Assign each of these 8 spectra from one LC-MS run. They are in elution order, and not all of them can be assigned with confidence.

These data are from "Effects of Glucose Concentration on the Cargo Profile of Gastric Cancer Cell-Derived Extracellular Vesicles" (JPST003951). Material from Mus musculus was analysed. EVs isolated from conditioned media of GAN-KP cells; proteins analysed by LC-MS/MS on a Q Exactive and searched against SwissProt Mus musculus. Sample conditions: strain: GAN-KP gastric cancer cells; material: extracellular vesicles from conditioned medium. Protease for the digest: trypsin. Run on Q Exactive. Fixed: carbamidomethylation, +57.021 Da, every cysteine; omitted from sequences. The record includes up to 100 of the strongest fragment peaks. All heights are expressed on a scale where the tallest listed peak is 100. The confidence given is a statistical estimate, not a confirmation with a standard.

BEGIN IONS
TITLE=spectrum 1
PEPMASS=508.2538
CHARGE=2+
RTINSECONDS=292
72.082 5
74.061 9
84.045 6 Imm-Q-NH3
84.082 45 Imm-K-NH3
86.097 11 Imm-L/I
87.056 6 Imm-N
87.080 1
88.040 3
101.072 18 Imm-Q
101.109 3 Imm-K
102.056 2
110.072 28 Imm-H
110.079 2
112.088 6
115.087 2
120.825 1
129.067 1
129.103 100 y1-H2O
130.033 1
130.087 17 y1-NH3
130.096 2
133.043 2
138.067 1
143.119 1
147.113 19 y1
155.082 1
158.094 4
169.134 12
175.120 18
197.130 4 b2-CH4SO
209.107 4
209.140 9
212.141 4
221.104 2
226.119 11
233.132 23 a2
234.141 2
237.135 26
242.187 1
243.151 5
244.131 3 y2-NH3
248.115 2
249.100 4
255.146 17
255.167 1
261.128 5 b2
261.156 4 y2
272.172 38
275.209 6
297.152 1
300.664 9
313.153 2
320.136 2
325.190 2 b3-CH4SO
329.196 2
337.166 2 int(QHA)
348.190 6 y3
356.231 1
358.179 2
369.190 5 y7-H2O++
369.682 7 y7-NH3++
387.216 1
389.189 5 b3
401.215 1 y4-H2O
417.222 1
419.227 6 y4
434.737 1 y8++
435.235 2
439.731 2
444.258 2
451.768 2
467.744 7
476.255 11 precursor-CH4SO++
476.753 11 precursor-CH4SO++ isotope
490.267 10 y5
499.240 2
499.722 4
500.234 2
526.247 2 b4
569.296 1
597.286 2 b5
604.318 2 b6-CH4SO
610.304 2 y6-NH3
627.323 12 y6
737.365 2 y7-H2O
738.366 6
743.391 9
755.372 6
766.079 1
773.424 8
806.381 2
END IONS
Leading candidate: M(ox)LQHAASNK
Match confidence: near certain, 99%
Alternatives: none
PTMs: oxidation on M1; Precursor mass error: +1.4 ppm; Bonds covered: 8 of 8; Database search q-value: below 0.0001; Protein match: Ras GTPase-activating-like protein IQGAP1 (Iqgap1, Q9JKF1)

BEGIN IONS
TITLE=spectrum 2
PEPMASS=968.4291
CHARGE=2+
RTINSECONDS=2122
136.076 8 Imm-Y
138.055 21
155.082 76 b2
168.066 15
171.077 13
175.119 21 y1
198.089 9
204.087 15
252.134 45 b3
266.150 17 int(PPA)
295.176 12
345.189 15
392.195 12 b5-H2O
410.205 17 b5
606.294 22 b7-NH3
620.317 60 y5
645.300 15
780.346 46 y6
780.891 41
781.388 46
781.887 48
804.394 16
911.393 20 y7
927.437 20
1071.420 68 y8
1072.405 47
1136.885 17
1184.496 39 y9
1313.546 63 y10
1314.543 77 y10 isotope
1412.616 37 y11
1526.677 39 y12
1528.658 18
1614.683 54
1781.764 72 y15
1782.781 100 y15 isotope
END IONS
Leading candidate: GPPASNVELCMCPANYR
Match confidence: near certain, 99%
Alternatives: none
PTMs: only the fixed ones; Precursor mass error: -0.0 ppm; Bonds covered: 11 of 16; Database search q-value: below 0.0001

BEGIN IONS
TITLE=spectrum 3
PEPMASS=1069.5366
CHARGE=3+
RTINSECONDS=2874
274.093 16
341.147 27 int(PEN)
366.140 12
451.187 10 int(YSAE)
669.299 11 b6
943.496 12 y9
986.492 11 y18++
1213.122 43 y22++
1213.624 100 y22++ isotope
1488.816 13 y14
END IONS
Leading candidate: AFYSAEIPENIQMHSPVVHIQANSPEGLK
Match confidence: toss-up, 60%
Alternatives: none

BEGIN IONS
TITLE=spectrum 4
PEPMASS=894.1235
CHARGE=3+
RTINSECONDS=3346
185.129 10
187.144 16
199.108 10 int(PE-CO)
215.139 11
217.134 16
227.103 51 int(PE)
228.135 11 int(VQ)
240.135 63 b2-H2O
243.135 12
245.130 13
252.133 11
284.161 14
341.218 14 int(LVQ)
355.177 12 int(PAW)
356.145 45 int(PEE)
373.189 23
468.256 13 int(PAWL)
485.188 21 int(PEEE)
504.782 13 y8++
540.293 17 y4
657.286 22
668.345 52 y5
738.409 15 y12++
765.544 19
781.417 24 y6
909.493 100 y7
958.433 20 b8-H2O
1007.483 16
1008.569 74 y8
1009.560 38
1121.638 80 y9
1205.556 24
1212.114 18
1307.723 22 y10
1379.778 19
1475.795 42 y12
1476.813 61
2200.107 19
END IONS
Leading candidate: EKPEEESFVEPAWLVQLQHVER isolated at M+1
Match confidence: very likely, 90%
Alternatives: none
PTMs: none; Bonds covered: 8 of 21

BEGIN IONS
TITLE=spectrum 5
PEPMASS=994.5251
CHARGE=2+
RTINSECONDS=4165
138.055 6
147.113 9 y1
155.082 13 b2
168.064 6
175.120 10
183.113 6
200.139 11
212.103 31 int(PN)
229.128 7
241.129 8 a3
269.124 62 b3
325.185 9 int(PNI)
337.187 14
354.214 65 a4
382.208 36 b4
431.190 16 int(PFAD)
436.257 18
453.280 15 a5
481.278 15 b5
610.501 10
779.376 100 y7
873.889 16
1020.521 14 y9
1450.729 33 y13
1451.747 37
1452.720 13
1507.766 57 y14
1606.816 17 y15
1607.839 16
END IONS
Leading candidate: GPNIVGPYGILQPFADAMK
Match confidence: very likely, 90%
Alternatives: none
PTMs: none; Precursor mass error: +6.0 ppm; Bonds covered: 8 of 18; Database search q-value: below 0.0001

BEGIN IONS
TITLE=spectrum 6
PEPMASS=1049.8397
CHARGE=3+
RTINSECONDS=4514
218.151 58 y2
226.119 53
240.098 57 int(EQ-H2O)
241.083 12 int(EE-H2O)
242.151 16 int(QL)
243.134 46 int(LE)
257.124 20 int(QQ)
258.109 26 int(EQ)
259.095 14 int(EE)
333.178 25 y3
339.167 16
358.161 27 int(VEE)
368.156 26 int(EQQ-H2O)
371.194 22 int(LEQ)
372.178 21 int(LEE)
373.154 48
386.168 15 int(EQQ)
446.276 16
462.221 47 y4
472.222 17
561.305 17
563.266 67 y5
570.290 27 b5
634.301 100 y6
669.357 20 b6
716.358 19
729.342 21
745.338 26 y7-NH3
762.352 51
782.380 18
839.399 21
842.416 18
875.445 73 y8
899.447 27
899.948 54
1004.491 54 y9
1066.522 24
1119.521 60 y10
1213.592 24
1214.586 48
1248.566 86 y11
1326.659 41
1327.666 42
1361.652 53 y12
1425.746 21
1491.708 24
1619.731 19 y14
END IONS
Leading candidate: ALEQQVEEMKTQLEELEDELQATEDAK
Match confidence: near certain, 99%
Alternatives: none
PTMs: none; Precursor mass error: +5.1 ppm; Bonds covered: 13 of 26; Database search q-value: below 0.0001; Protein match: Myosin-9 (Myh9, Q8VDD5)

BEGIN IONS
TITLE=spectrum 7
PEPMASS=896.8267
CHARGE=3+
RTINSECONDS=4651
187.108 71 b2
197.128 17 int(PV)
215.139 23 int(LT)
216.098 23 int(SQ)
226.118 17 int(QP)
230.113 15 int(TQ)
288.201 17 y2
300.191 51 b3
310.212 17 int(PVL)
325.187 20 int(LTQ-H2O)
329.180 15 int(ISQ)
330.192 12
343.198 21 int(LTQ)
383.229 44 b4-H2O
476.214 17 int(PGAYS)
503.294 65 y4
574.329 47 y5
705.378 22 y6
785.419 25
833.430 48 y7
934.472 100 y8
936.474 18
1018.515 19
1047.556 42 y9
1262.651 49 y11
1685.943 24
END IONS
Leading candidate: SVLTQPGAYSPVLISQLTQMASQLR
Match confidence: very likely, 90%
Alternatives: none
PTMs: none; Precursor mass error: +9.9 ppm; Bonds covered: 10 of 24; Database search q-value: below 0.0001; Protein match: Protein transport protein Sec16A (Sec16a, E9QAT4)

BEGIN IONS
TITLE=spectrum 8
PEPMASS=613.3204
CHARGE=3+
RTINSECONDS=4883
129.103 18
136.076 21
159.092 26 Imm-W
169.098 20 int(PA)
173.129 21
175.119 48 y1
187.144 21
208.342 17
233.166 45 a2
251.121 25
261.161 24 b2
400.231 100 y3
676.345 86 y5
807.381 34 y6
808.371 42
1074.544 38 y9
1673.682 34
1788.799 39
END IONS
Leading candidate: FLFGIWPAVMFEPQR
Match confidence: very likely, 90%
Alternatives: none
PTMs: none; Precursor mass error: +0.5 ppm; Bonds covered: 6 of 14; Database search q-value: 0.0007; Protein match: Alkaline ceramidase 3 (Acer3, Q9D099)